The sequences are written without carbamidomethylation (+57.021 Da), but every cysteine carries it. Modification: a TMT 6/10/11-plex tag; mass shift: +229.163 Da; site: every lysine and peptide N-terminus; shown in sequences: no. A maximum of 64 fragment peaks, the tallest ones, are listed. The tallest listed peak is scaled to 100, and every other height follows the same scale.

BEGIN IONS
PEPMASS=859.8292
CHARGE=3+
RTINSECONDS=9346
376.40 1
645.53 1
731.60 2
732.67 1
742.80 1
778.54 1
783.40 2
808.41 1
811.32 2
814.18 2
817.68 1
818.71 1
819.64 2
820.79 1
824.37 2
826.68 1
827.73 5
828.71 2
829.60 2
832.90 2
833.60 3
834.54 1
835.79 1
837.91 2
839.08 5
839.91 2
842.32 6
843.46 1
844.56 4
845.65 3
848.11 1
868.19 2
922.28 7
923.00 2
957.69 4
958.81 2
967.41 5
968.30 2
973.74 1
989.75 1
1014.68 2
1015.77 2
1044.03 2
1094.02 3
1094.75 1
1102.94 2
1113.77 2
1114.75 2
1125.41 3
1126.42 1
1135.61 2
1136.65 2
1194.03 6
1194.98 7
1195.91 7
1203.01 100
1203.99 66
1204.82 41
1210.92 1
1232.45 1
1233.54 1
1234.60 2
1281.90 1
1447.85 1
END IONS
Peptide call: VNNSSLIGVGYTQTLRP[Oxidation]GVK
Chance of being right: 35%
Neutral mass: 2576.466 Da
Fragment ions:
- b6, 844.56
- b7, 957.69
- y19++, 1125.41
- y13++, 811.32
- b9, 1113.77
- b7 isotope, 958.81
- b9 isotope, 1114.75

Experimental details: Sample origin: Mus musculus. Digested with trypsin. Acquisition: CID on Orbitrap Fusion Lumos. Fragment m/z values are accurate only to about 0.5.